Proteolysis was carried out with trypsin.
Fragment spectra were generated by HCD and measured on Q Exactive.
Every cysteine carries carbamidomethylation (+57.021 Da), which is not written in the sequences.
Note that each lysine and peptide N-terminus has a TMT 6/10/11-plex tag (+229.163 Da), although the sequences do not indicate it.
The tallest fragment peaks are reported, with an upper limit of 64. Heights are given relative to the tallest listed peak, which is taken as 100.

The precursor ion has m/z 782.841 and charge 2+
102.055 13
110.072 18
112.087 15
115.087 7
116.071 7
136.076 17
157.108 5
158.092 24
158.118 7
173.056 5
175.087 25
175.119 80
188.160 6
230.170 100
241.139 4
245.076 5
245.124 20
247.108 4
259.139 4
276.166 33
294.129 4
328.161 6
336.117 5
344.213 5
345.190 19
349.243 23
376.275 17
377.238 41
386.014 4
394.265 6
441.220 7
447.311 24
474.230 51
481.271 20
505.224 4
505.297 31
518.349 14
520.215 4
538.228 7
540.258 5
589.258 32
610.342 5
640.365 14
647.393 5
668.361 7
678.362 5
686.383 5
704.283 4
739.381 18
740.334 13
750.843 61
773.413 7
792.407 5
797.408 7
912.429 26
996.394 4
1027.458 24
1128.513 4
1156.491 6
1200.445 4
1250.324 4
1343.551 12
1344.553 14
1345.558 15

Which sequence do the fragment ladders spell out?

The 2+ precursor at m/z 782.841 corresponds to a neutral mass of 1563.667 Da.

The b ladder begins at 1.007 (a proton) and is read from the N-terminus:
b1 377.238: +376.231 = F with the terminal +229.16
b2 505.297: +128.059 = Q
b3 668.361: +163.064 = Y
b4 797.408: +129.047 = E
b5 912.429: +115.021 = D
b6 1027.458: +115.029 = D
b7 1156.491: +129.033 = E
From the end of the b ladder to the whole peptide (MH+, less water): 390.17 = a stretch that the mass alone does not identify

Sequence with mass gaps: FQYEDDE[390.17 Da].

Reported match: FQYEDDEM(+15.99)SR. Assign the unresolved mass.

Gap 390.17 -> M(+15.99)SR (390.169)
Total: 1563.671 Da calculated, 1563.667 Da from the precursor.

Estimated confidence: 99%
Fragment ions: 175.119 = y1, 538.228 = y4, 377.238 = b1, 505.297 = b2, 668.361 = b3, 797.408 = b4, 912.429 = b5, 1027.458 = b6, 1156.491 = b7, 157.108 = y1-H2O, 158.092 = y1-NH3, 245.124 = y2-NH3, 345.190 = y3-CH4SO, 474.230 = y4-CH4SO, 520.215 = y4-H2O, 589.258 = y5-CH4SO, 704.283 = y6-CH4SO, 996.394 = y8-CH4SO, 349.243 = a1, 640.365 = a3, 750.843 = precursor-CH4SO 2+, 102.055 = Imm-E, 112.087 = Imm-R-NH3, 136.076 = Imm-Y, 230.170 = whole tag